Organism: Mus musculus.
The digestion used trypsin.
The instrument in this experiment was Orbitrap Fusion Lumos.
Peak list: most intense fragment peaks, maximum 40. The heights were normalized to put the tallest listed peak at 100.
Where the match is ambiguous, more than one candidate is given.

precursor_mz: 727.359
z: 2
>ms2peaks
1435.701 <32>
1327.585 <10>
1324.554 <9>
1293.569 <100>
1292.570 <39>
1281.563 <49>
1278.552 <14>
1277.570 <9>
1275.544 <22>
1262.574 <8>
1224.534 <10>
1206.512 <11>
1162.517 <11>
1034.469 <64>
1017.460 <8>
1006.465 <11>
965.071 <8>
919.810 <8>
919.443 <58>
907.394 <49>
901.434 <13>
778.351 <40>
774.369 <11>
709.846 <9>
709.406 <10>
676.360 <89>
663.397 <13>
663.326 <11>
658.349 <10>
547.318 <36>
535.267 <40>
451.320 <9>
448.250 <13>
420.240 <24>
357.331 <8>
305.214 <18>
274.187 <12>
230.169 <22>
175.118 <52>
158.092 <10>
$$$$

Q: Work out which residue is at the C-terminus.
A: Arginine, R.

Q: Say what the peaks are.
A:
ion	m/z
y1+ +R	175.118
y2+ +V	274.187
y4+ +SS	448.250
y5+ +V	547.318
y6+ +E	676.360
y8+ +QD	919.443
y9+ +D	1034.469
b1+ +(+304.21)-D	420.240
b2+ +D	535.267
b3+ +Q	663.326
b4+ +D	778.351
b5+ +E	907.394
b6+ +V	1006.465
y1-NH3+	158.092
y6-H2O+	658.349
y8-H2O+	901.434
b8-H2O+	1162.517
b9-NH3+	1262.574
intact tag	305.214

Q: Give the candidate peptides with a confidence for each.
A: (+304.21)-DDQDEVSSVR
Conf.: high, 99%

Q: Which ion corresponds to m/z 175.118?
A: The ion y1+ accounts for m/z 175.118: the last residue (R), charge 1+.

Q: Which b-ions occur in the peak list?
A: b1, b2, b3, b4, b5 and b6.

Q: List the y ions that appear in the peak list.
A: y1, y2, y4, y5, y6, y8 and y9.